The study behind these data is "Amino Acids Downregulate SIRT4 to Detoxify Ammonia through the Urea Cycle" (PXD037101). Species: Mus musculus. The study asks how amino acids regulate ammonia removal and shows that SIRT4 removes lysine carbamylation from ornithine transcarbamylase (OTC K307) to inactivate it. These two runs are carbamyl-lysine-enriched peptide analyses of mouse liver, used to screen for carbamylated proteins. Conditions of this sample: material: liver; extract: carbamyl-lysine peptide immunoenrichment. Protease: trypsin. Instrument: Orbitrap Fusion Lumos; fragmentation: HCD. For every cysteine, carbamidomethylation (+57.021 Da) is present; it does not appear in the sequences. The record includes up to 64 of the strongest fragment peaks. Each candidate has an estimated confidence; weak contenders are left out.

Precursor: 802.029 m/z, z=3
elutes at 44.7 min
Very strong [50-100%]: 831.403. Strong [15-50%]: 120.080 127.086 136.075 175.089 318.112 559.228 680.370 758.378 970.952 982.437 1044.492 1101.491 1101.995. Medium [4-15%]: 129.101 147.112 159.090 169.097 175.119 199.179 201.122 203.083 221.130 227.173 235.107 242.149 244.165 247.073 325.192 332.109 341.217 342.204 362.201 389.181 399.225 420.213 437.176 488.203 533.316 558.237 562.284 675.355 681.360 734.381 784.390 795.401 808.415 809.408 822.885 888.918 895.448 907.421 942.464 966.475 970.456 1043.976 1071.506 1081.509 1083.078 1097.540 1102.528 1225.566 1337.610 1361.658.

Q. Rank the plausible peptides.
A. AMDFYDPARHEEFDFISGTR
Chance of being right: 99%
Runners-up: -

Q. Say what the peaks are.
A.
175.119	y1
420.213	y4
680.370	y6
795.401	y7
942.464	y8
1071.506	y9
1337.610	y11
831.403	y14(2+)
888.918	y15(2+)
970.456	y16(2+)
1043.976	y17(2+)
1101.491	y18(2+)
203.083	b2
318.112	b3
822.885	y14-NH3(2+)
175.089	a2
169.097	internal PA
201.122	internal IS
247.073	internal MD
120.080	immonium F
136.075	immonium Y
970.952	y16(2+) iso1
1101.995	y18(2+) iso1

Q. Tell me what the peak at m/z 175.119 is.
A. The ion y1 gives the peak at m/z 175.119; it corresponds to the last residue (R), charge 1+.

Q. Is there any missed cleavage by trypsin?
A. Yes: after R9 (1 in all).